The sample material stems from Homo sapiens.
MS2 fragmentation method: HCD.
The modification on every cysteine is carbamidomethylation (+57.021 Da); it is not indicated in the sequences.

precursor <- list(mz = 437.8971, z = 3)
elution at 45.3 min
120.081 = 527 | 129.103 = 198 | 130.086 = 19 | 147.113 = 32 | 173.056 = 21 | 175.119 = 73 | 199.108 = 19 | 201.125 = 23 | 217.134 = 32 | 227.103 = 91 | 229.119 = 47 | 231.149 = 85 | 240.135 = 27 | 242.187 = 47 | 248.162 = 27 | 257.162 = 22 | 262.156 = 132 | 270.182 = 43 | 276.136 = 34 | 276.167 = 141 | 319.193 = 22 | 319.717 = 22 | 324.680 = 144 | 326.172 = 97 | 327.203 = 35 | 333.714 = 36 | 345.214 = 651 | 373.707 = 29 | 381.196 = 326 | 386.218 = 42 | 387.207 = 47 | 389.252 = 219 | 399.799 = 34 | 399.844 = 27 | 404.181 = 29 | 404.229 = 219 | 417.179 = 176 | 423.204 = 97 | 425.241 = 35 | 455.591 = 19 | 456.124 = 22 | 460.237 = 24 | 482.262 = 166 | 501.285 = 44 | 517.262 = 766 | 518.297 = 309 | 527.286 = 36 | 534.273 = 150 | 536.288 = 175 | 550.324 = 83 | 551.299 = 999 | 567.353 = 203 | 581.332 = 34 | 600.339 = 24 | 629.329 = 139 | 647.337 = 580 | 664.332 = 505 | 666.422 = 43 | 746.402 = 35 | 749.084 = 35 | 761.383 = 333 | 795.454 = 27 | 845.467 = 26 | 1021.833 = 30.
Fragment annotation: y1 +K (147.113), y2 +T (248.162), y3 +P (345.214), y4 +D (460.237), y5 +G (517.262), y6 +F (664.332), y7 +P (761.383), y7^2+ (381.196), b2 +KQ (257.162), b3 +F (404.229), b4 +F (551.299), b5^2+ +P (324.680), y1-H2O (129.103), y1-NH3 (130.086), y3-H2O (327.203), b2-NH3 (240.135), b3-H2O (386.218), b3-NH3 (387.207), b4-NH3 (534.273), internal GD (173.056), internal PT (199.108), internal QF (276.136), internal PFGD (417.179), internal QFF (423.204), F immonium (120.081)
Matches:
1. KQFFPFGDPTK - 0.99
Monoisotopic mass: 1310.6659 Da
Error: +2.7 ppm
Matched intensity: 62%
Protein's organism: Homo sapiens